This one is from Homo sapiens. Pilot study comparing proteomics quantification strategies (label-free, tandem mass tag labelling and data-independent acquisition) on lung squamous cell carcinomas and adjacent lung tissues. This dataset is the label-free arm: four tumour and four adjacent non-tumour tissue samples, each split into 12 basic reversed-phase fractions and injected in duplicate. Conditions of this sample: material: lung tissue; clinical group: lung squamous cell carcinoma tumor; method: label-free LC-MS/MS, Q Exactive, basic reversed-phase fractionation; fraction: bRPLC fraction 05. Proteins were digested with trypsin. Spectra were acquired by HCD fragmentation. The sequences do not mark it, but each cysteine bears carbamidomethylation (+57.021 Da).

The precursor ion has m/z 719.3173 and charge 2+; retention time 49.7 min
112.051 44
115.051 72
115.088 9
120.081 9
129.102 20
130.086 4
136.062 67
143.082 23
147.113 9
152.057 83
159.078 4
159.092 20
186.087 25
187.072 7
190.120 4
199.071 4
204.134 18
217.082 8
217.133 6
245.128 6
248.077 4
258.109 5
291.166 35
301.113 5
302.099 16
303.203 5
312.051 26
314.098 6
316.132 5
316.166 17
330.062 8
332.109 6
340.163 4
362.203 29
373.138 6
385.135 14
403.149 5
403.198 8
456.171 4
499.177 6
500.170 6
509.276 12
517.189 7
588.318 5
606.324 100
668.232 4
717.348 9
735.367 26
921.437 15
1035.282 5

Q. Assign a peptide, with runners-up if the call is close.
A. {"[Carbamyl]-AADDTWEPFASGK": 0.99}

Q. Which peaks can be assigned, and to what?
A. 606.324: y6+ | 115.051: b1+ | 291.166: y3+ | 362.203: y4+ | 735.367: y7+ | 186.087: b2+ | 159.092: Imm-W | 129.102: y1-H2O+ | 204.134: y2+ | 316.166: internal PFA | 302.099: internal ADD | 509.276: y5+ | 147.113: y1+ | 120.081: Imm-F | 403.198: internal PFAS | 217.082: internal DT | 187.072: internal AD | 517.189: b5+ | 499.177: b5-H2O+ | 332.109: internal DDT | 314.098: internal DDT-H2O | 217.133: internal PF-CO | 245.128: internal PF | 301.113: b3+ | 588.318: y6-H2O+ | 316.132: internal WE | 403.149: internal ADDT | 199.071: internal DT-H2O | 130.086: y1-NH3+ | 159.078: internal AS

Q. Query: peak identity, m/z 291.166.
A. For m/z 291.166, the assignment is y3+: the last 3 residues (SGK), charge 1+.

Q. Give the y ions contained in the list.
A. y1, y2, y3, y4, y5, y6 and y7.

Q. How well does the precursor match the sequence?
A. Error in ppm: -0.5 (calculated m/z 719.3177).

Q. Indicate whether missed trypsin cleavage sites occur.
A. Count: 0.